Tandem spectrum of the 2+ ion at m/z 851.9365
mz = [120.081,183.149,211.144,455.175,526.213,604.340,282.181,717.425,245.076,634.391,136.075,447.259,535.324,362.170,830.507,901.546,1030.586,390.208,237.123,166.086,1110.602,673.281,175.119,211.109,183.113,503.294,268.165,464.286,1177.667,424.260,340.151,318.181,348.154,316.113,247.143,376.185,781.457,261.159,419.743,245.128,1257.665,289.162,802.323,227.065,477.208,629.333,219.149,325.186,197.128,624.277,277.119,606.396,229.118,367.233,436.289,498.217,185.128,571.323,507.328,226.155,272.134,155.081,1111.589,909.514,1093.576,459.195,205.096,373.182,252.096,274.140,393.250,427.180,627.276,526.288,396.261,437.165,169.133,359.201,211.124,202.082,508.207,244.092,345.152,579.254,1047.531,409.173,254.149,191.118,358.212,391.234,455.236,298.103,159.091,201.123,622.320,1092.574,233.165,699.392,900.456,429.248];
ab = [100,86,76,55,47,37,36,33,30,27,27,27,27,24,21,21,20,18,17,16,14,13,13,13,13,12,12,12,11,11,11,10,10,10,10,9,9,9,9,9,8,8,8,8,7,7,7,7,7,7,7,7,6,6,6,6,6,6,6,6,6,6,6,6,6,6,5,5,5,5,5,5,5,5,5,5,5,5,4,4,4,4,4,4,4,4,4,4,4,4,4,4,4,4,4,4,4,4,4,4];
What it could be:
1) (pyro)-QVEDAFEALITLTNR, 99%
Mods: cyclisation to pyroglutamate on the N-terminus; Molecular formula: C75H119N19O26; Calculated monoisotopic mass: 1701.8574 Da; Error: +0.6 ppm; Backbone bonds with an ion: 13 of 14; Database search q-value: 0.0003
Fragment matches:
| m/z | ion |
|---|---|
| 175.119 | y1 |
| 289.162 | y2 |
| 390.208 | y3 |
| 503.294 | y4 |
| 604.340 | y5 |
| 717.425 | y6 |
| 830.507 | y7 |
| 901.546 | y8 |
| 1030.586 | y9 |
| 1177.667 | y10 |
| 211.109 | b2 |
| 340.151 | b3 |
| 455.175 | b4 |
| 526.213 | b5 |
| 673.281 | b6 |
| 802.323 | b7 |
| 272.134 | y2-NH3 |
| 373.182 | y3-NH3 |
| 437.165 | b4-H2O |
| 508.207 | b5-H2O |
| 183.113 | a2 |
| 427.180 | a4 |
| 498.217 | a5 |
| 298.103 | internal-EDA-H2O |
| 316.113 | internal-EDA |
| 348.154 | internal-AFE |
| 120.081 | imm(F) |

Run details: For digestion, trypsin was used. Tandem mass spectra were obtained on Q Exactive by means of HCD fragmentation.